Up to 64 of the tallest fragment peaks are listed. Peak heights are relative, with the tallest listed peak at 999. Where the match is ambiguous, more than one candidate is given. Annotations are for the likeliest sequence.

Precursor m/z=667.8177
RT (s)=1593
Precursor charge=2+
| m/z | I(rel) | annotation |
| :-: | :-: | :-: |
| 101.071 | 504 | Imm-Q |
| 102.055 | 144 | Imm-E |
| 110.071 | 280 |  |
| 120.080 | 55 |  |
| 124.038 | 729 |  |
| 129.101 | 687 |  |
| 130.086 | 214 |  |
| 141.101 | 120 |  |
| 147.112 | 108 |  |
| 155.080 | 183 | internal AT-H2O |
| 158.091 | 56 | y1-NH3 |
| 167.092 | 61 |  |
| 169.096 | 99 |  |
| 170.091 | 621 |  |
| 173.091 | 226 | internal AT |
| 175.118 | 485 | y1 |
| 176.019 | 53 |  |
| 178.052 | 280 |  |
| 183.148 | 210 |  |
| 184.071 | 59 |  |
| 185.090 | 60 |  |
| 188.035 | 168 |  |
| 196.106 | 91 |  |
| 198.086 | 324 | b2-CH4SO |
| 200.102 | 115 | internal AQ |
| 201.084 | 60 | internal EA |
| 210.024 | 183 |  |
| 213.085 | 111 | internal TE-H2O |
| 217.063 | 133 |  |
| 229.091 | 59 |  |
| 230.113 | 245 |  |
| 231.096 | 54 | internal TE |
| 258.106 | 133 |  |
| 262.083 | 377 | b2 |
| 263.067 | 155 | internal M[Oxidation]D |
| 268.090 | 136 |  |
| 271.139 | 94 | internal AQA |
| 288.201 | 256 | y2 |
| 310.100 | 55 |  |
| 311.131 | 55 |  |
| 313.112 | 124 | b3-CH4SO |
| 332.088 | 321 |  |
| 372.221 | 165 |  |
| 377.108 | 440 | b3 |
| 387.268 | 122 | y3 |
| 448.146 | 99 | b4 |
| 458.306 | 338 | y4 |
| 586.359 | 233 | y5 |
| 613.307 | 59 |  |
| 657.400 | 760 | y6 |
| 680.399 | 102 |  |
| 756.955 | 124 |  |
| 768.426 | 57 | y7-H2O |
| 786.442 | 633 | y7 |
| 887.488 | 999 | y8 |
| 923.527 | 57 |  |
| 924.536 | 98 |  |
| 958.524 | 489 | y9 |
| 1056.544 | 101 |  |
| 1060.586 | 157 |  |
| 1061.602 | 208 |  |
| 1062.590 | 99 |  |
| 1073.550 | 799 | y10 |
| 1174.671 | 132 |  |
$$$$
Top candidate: [Carbamidomethyl]-GM[Oxidation]DATEAQAVLR
Confidence: 90%
Competing matches: none in contention
Mass error: -6.6 ppm | Share of listed intensity explained: 56% | Protein: Large ribosomal subunit protein uL22 (rplV, Q9L0D5) | Organism: Streptomyces coelicolor | Precursor neutral mass: 1333.621 Da | Order taken from the database: G1-M2

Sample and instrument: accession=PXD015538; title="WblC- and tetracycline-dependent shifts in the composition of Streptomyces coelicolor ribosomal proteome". This one is from Streptomyces coelicolor A3(2). Conditions of this sample: strain: A3(2); material: 70S ribosome fraction; genotype: wblC deletion mutant; treatment: tetracycline; dose: 0.25 µg/ml; time: 2 h. The peptides result from digestion with trypsin. How were the spectra acquired? On Q Exactive, using HCD.